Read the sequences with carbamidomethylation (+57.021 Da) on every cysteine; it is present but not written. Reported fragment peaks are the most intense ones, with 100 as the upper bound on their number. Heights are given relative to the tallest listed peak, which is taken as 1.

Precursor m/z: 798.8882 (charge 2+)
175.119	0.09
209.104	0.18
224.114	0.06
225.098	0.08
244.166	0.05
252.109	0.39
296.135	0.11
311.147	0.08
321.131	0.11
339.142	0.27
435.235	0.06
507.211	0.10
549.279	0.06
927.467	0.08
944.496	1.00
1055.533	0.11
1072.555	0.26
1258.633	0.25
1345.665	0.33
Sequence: (carb)-AHSWQPGIQNPYR, almost certain
Precursor error: +1.6 ppm
Backbone bonds with an ion: 7 of 12
Protein: EH domain-binding protein 1-like protein 1 (EHBP1L1, Q8N3D4)
Organism: Homo sapiens
Order not fixed by the main ion series: A1-H2, P6-Q9, P11-Y12
Labelled peaks:
175.119  y1
224.114  a2
225.098  internal HS
252.109  b2
311.147  a3
321.131  b3-18
339.142  b3
435.235  y3
507.211  b4-18
549.279  y4
927.467  y8-17
944.496  y8
1055.533  y9-17
1072.555  y9
1258.633  y10
1345.665  y11

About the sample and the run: Source organism: Homo sapiens. The proteins were cleaved with trypsin. Acquired with HCD fragmentation.